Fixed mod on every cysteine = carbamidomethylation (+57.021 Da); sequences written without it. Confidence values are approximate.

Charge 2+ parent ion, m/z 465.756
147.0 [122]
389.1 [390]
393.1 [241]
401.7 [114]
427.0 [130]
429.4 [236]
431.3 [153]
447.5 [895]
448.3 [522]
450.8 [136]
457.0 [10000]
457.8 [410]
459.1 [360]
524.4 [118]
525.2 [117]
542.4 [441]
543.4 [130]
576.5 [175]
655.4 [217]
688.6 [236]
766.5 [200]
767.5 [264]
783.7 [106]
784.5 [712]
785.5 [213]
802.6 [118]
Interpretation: QRQELEK (65%)
Observed mass: 929.497 Da
Ions assigned:
- b4, 542.4
- b5, 655.4
- b6-H2O, 766.5
- b6-NH3, 767.5
- precursor-H2O²⁺, 457.0
- b4 13C, 543.4

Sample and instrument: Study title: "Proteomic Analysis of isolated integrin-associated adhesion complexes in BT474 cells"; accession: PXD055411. Biological source: Homo sapiens. Recorded for this sample: strain: BT474; material: isolated integrin-associated adhesion complexes. MS instrument: LTQ FT. Expect fragment mass errors of up to 0.5 m/z.